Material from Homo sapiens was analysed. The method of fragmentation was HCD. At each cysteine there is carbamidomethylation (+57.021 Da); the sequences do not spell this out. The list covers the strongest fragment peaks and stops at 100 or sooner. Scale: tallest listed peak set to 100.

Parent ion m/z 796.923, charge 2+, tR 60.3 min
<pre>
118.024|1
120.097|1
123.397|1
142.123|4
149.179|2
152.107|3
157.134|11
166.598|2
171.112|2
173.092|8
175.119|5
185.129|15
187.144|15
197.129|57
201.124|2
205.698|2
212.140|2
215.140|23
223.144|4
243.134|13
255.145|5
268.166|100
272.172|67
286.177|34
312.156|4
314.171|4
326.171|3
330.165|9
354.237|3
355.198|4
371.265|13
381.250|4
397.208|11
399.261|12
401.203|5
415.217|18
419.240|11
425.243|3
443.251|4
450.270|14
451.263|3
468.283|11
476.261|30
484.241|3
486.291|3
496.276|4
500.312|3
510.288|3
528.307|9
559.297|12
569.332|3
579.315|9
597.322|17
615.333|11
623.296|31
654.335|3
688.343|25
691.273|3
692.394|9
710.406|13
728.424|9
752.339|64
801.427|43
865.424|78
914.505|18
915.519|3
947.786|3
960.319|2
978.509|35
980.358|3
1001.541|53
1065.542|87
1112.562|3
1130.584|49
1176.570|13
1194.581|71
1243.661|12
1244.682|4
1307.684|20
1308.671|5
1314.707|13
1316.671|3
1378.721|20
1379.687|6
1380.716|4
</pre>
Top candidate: LTALESLIEM[+15.9949]GFPR 99%
Modifications: oxidation on M10
Calculated monoisotopic mass: 1591.8280 Da
From protein: UBX domain-containing protein 1 (UBXN1, Q04323)
Taxon: Homo sapiens
Neutral mass: 1591.831 Da
Peaks accounted for: 157.134 internal AL-CO, 173.092 internal TA, 175.119 y1, 185.129 internal AL, 187.144 a2, 197.129 b2-H2O, 201.124 internal SL, 215.140 b2, 243.134 internal LE, 255.145 y2-NH3, 268.166 b3-H2O, 272.172 y2, 286.177 b3, 312.156 internal LES-H2O, 314.171 internal ALE, 330.165 internal LES, 371.265 a4, 381.250 b4-H2O, 399.261 b4, 401.203 internal ALES, 415.217 internal TALE, 419.240 y3, 443.251 internal LESL, 476.261 y4, 500.312 a5, 510.288 b5-H2O, 528.307 b5, 559.297 y5-CH4SO, 597.322 b6-H2O, 615.333 b6, 623.296 y5, 654.335 y11++, 688.343 y6-CH4SO, 710.406 b7-H2O, 728.424 b7, 752.339 y6, 801.427 y7-CH4SO, 865.424 y7, 914.505 y8-CH4SO, 978.509 y8, 1001.541 y9-CH4SO, 1065.542 y9, 1130.584 y10-CH4SO, 1176.570 y10-H2O, 1194.581 y10, 1243.661 y11-CH4SO, 1314.707 y12-CH4SO